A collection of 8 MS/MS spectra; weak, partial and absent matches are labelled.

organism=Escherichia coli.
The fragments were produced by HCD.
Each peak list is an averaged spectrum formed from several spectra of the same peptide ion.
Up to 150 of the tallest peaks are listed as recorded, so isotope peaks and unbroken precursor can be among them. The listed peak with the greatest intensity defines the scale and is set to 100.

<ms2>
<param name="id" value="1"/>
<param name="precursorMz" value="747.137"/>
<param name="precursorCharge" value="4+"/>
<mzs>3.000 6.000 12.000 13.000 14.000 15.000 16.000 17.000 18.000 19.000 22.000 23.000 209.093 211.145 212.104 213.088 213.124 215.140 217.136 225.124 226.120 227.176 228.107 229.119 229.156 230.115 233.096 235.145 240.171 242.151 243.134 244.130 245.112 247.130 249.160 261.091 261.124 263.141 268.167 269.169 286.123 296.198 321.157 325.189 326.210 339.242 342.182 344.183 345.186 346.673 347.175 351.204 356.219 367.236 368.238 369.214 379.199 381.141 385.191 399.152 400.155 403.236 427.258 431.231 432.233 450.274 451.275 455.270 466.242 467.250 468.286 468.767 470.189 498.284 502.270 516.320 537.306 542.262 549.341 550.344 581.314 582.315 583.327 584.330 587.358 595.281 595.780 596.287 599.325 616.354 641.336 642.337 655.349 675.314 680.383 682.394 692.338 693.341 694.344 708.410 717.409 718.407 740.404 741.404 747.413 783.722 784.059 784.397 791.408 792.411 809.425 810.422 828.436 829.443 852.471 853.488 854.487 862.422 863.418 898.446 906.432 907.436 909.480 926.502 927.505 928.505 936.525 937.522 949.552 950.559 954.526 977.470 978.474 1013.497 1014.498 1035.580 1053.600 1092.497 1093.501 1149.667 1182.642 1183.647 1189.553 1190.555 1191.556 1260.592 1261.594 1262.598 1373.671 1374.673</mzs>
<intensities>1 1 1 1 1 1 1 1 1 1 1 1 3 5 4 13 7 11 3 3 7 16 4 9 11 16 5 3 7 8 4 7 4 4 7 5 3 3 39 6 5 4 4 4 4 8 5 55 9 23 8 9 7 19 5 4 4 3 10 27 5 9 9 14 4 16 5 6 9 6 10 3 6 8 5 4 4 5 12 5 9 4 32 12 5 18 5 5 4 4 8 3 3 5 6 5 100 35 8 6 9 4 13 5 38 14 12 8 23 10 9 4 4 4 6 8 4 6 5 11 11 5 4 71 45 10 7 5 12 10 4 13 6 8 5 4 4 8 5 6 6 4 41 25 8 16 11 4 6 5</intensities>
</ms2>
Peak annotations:
227.176	b2
268.167	internal-PGL
269.169	internal-PGL 13C
286.123	internal-PGM
321.157	y2-NH3
346.673	y5^2
347.175	y5^2 13C
356.219	b3
385.191	internal-PGMV
399.152	internal-PDAD
400.155	internal-PDAD 13C
431.231	internal-PGLY
432.233	internal-PGLY 13C
466.242	y3
595.281	y4
596.287	y4 13C
599.325	internal-PGMVLT
641.336	b6
642.337	b6 13C
675.314	y5-NH3
692.338	y5
693.341	y5 13C
694.344	y5 13C2
740.404	b7
741.404	b7 13C
791.408	y6
792.411	y6 13C
853.488	b8
854.487	b8 13C
906.432	y7
907.436	y7 13C
936.525	b9-H2O
937.522	b9-H2O 13C
954.526	b9
977.470	y8
978.474	y8 13C
1053.600	b10
1092.497	y9
1093.501	y9 13C
1182.642	b11
1183.647	b11 13C
1189.553	y10
1190.555	y10 13C
1191.556	y10 13C2
1260.592	y11
1261.594	y11 13C
1262.598	y11 13C2
1373.671	y12
1374.673	y12 13C
What it could be:
1) ILEPGMVLTVEPGLYIAPDADVPEQYR	0.99
Molecular formula: C136H213N31O42S; Theoretical neutral mass: 2984.5205 Da

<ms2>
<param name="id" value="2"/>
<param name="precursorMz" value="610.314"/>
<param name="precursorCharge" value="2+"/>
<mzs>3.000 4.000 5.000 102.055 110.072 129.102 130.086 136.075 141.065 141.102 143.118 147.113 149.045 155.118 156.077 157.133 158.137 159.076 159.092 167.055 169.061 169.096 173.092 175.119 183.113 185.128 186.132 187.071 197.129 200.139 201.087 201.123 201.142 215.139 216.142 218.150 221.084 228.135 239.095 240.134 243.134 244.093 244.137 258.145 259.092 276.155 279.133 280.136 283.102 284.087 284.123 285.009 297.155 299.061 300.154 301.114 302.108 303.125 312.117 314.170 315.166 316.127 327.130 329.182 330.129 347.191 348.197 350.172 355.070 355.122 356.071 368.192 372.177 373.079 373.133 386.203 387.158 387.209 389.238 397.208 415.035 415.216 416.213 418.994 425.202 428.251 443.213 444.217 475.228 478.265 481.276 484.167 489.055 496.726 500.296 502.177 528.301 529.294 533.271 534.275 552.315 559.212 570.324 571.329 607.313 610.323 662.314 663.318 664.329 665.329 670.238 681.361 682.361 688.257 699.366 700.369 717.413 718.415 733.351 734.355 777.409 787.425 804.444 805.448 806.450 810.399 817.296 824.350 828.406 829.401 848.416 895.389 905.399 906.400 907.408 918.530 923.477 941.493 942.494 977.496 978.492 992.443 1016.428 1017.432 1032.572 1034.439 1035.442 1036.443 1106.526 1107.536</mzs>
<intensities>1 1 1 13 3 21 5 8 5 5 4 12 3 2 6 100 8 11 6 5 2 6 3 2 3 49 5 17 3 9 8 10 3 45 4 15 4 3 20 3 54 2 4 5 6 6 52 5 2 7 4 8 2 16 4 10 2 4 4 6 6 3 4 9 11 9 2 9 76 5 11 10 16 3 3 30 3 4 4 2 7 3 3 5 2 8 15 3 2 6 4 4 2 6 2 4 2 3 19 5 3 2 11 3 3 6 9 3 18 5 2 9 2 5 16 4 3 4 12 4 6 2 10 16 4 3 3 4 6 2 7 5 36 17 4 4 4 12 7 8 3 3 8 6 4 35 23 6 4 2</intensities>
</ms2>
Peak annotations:
102.055	imm E
136.075	imm Y
215.139	a2
216.142	a2 13C
243.134	b2
244.137	b2 13C
279.133	y2
280.136	y2 13C
297.155	internal-GEK-H2O
300.154	internal-LGE
312.117	internal-EEA-H2O
314.170	internal-EAL
315.166	internal-GEK
329.182	internal-EKA
330.129	internal-EEA
350.172	y3
372.177	b3
386.203	internal-GEKA
387.209	internal-GEKA 13C
415.216	a4
416.213	y8-NH3^2
425.202	b4-H2O
428.251	internal-LGEK
443.213	b4
444.217	b4 13C
478.265	y4
607.313	y5
664.329	y6
665.329	y6 13C
777.409	y7
923.477	b9-H2O
941.493	b9
942.494	b9 13C
977.496	y9
978.492	y9 13C
1106.526	y10
1107.536	y10 13C
What it could be:
1) IEEALGEKAPY	0.99
Molecular formula: C55H86N12O19; Theoretical neutral mass: 1218.6132 Da; Protein: Enolase (eno, P0A6P9); Organism: Escherichia coli

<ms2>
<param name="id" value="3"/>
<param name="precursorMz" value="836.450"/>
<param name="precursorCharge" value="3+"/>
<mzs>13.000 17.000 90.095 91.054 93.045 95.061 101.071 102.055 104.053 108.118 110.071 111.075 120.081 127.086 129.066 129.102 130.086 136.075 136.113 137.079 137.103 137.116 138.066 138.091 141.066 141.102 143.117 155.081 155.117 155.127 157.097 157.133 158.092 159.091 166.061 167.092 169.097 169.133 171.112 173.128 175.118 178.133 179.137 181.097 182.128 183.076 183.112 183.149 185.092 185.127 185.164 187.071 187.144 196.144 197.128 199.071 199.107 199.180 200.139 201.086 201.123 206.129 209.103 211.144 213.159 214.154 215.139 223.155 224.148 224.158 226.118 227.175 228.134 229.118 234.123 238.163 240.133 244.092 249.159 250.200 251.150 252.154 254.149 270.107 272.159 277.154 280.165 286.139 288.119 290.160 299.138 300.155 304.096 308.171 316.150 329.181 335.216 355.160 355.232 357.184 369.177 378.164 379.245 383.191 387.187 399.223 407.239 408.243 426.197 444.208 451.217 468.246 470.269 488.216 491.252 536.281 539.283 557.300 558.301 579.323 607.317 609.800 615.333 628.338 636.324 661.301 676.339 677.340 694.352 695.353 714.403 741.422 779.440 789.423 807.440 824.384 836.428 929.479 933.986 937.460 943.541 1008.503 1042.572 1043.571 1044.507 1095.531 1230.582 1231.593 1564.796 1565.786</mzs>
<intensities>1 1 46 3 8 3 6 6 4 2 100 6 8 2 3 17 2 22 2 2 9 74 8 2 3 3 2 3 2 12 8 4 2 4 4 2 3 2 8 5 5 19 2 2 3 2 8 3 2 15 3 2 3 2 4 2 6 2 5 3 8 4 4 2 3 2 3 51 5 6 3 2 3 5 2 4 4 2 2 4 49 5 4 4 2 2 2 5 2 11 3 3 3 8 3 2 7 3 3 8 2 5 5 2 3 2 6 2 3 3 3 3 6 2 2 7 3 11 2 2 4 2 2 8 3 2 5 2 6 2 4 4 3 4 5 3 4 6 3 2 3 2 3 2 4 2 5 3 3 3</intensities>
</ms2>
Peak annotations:
101.071	imm Q
102.055	imm E
110.071	imm H
111.075	imm H 13C
129.102	y1-H2O
130.086	y1-NH3
143.117	a2
159.091	imm W
171.112	b2
379.245	a4
407.239	b4
408.243	b4 13C
779.440	b8
943.541	y9
1564.796	b15
1565.786	b15 13C
What it could be:
1) IGVHTTGLQIEESAQGGALRWGVK	0.60
2) something else	0.40

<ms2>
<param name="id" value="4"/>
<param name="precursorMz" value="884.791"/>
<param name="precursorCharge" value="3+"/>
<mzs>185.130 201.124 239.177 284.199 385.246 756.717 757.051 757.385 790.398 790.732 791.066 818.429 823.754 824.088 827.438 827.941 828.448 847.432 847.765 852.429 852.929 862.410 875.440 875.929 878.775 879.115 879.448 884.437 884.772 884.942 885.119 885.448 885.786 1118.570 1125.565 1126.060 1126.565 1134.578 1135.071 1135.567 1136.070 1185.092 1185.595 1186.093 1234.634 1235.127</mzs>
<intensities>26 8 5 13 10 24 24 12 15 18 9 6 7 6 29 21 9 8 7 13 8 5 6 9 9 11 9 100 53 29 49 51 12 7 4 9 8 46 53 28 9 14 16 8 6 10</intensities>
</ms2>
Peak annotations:
185.130	b2
201.124	internal-VT
284.199	b3
385.246	b4
790.398	y22^3
790.732	y22^3 13C
791.066	y22^3 13C2
1118.570	y10
1125.565	y21-H2O^2
1126.060	y21-NH3^2
1126.565	y21-NH3^2 13C
1134.578	y21^2
1135.071	y21^2 13C
1135.567	y21^2 13C2
1136.070	y21^2 13C3
1185.092	y22^2
1185.595	y22^2 13C
1186.093	y22^2 13C2
1234.634	y23^2
1235.127	y23^2 13C
What it could be:
1) IAVTPNNDKAASHSKDENLATNTIK	0.60
2) something else	0.40

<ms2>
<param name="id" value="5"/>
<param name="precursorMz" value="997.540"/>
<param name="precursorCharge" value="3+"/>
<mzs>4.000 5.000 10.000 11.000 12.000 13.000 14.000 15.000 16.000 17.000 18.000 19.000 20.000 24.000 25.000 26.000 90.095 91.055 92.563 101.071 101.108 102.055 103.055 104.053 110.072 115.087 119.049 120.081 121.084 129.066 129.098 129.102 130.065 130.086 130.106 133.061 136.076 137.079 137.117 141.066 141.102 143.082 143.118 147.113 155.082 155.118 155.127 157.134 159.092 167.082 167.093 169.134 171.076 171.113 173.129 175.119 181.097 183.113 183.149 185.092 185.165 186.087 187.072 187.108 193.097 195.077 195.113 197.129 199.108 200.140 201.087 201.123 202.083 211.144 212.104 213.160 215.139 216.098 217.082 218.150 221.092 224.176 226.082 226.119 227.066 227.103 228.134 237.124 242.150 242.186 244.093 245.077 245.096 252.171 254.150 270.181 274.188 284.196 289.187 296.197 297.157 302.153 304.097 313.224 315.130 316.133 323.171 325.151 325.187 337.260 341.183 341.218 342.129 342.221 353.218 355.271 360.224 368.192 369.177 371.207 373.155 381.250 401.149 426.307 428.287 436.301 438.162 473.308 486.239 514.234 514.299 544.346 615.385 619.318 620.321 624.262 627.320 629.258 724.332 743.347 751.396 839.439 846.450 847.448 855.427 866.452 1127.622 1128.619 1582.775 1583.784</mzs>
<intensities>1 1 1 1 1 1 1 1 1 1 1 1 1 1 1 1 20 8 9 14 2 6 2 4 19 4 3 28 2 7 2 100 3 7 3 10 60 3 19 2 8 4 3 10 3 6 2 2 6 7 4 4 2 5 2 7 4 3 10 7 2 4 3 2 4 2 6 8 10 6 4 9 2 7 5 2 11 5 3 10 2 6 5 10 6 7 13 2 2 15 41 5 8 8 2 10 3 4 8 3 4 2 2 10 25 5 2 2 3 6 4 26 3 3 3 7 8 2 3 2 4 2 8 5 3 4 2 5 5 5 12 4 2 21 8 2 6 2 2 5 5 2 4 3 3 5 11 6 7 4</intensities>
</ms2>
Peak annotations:
101.071	imm Q
101.108	imm K
102.055	imm E
104.053	imm M
129.102	y1-H2O
130.086	y1-NH3
130.106	y1-H2O 13C
147.113	y1
169.134	b3-H2O^2
200.140	y2-H2O
201.123	y2-NH3
218.150	y2
224.176	b2-H2O
242.186	b2
289.187	y3
337.260	b3-H2O
355.271	b3
360.224	y4
426.307	b4
473.308	y5
544.346	y6
615.385	y7
846.450	y9
847.448	y9 13C
1127.622	y12
1128.619	y12 13C
1582.775	y17
1583.784	y17 13C
What it could be:
1) IKLAPDGMLLDIKPEGGDPALCQAALAAAK	0.90
Molecular formula: C132H224N34O40S2; Theoretical neutral mass: 2989.5981 Da; Protein: Tol-Pal system protein TolA (tolA, P19934); Organism: Escherichia coli

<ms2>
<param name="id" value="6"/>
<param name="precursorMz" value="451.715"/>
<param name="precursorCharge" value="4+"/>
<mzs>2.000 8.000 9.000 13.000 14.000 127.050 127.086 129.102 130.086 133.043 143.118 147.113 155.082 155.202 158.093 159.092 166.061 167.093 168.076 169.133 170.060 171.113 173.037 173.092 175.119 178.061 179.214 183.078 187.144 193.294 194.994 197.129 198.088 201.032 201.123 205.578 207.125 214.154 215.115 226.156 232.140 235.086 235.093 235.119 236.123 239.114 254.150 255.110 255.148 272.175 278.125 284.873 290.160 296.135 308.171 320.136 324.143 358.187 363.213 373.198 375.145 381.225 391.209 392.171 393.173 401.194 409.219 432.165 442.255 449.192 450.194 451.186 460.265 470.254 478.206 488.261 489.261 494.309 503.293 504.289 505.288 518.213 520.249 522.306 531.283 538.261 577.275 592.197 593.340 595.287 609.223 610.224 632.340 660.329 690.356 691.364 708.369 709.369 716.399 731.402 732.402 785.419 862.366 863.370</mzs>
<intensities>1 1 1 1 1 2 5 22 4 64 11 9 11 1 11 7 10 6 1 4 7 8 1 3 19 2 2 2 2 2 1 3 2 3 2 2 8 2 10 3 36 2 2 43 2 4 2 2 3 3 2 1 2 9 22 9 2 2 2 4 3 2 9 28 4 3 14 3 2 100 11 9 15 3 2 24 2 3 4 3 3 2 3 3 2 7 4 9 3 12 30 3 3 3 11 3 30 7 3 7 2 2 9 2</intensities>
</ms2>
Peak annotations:
127.086	internal-GP-CO
133.043	imm C(cam)
143.118	a2
155.082	internal-GP
158.093	y1-NH3
169.133	internal-PV-CO
171.113	b2
175.119	y1
197.129	internal-PV
207.125	internal-PH-CO
215.115	y2-NH3
232.140	y2
235.119	internal-PH
236.123	internal-PH 13C
239.114	internal-HT
254.150	internal-GPV
278.125	internal-GHT-H2O
290.160	b3-H2O
296.135	internal-GHT
308.171	b3
375.145	y3-NH3
381.225	a4
391.209	b4-H2O
392.171	y3
393.173	y3 13C
409.219	b4
432.165	y4-NH3
449.192	y4
450.194	y4 13C
488.261	internal-PHGPV
489.261	internal-PHGPV 13C
494.309	a5
504.289	b5-H2O
522.306	b5
592.197	y5-NH3
593.340	b6
609.223	y5
610.224	y5 13C
690.356	b7-H2O
691.364	b7-H2O 13C
708.369	b7
709.369	b7 13C
862.366	y8
863.370	y8 13C
What it could be:
1) IGHTLADPHGPVC(+57.02)GC(+57.02)GR	0.99
Molecular formula: C74H118N26O23S2; Theoretical neutral mass: 1802.8305 Da; Protein: N-acetylmannosamine kinase (nanK, P45425); Organism: Escherichia coli

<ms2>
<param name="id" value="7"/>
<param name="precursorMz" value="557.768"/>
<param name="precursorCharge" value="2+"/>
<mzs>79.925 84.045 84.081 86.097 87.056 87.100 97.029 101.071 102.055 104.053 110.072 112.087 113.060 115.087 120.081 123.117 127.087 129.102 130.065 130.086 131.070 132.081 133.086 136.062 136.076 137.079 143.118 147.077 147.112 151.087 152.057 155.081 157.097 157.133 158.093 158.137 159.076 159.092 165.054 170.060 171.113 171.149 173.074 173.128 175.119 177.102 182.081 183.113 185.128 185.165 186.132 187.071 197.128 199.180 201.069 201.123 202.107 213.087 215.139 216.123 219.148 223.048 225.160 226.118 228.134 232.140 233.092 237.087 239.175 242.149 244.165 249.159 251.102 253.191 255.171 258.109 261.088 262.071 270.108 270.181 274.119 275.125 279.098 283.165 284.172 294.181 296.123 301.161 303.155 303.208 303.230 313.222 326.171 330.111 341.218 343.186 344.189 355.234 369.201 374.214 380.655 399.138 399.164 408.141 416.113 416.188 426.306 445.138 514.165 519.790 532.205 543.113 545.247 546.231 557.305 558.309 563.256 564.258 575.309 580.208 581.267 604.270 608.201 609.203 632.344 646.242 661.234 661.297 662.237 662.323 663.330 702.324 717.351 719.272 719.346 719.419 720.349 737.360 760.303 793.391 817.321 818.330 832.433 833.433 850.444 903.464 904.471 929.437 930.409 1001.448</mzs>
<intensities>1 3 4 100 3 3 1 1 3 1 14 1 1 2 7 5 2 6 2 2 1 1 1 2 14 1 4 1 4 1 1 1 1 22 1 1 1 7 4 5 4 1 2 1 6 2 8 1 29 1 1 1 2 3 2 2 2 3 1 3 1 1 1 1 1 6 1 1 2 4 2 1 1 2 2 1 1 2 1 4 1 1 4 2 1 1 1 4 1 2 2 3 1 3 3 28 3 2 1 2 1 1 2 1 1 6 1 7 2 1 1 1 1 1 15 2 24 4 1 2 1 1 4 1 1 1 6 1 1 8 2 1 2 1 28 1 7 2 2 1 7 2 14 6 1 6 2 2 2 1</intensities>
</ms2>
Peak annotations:
86.097	imm L/I
87.100	imm L/I 13C
112.087	imm R-NH3
120.081	imm F
129.102	internal-GV-CO
143.118	internal-LG-CO
157.097	internal-GV
157.133	a2
158.093	y1-NH3
158.137	a2 13C
171.113	internal-LG
175.119	y1
185.128	b2
186.132	b2 13C
232.140	y2
242.149	internal-ALG
270.181	internal-LGV
301.161	y3-H3PO4
341.218	internal-ALGV
355.234	b4
380.655	y6^2
399.138	y3
416.188	y4-H3PO4
514.165	y4
563.256	y5-H3PO4
564.258	y5-H3PO4 13C
661.234	y5
662.237	y5 13C
662.323	y6-H3PO4
663.330	y6-H3PO4 13C
719.346	y7-H3PO4
720.349	y7-H3PO4 13C
760.303	y6
817.321	y7
818.330	y7 13C
832.433	y8-H3PO4
833.433	y8-H3PO4 13C
903.464	y9-H3PO4
904.471	y9-H3PO4 13C
930.409	y8
1001.448	y9
What it could be:
1) IALGVFDS(+79.97)GR	0.99
Molecular formula: C46H76N13O17P; Theoretical neutral mass: 1113.5220 Da; Protein: N-acetyl-D-glucosamine kinase (nagK, P75959); Organism: Escherichia coli

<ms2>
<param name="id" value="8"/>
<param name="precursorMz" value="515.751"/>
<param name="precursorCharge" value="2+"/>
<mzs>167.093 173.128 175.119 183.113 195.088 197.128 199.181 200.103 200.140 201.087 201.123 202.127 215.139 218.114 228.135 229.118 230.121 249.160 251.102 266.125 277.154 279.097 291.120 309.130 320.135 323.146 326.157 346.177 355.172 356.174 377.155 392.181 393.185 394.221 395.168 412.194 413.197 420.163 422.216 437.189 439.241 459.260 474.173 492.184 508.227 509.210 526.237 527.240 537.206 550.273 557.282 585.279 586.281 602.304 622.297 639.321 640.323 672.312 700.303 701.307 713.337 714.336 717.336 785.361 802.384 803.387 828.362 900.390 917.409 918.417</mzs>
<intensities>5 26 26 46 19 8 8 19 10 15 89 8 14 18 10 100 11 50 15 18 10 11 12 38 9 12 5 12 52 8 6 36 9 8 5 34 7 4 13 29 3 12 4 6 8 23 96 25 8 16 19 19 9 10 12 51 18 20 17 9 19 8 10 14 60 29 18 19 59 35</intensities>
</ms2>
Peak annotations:
167.093	internal-GH-CO
195.088	internal-GH
200.103	y2-H2O
200.140	internal-IN-CO
201.087	y2-NH3
201.123	a2
202.127	a2 13C
218.114	y2
228.135	internal-IN
229.118	b2
230.121	b2 13C
249.160	internal-YI-CO
251.102	internal-DY-CO
266.125	internal-HQ
277.154	internal-YI
279.097	internal-DY
309.130	internal-NGH
323.146	internal-GHQ
355.172	y3
356.174	y3 13C
392.181	b3
393.185	b3 13C
395.168	y4-NH3
412.194	y4
413.197	y4 13C
422.216	internal-INGH
437.189	internal-NGHQ
509.210	y5-NH3
526.237	y5
527.240	y5 13C
622.297	y6-NH3
639.321	y6
640.323	y6 13C
785.361	y7-NH3
802.384	y7
803.387	y7 13C
900.390	y8-NH3
917.409	y8
918.417	y8 13C
What it could be:
1) IDYINGHQA	0.99
Molecular formula: C45H67N13O15; Theoretical neutral mass: 1029.4880 Da; Protein: Acyl carrier protein (acpP, P0A6A8); Organism: Escherichia coli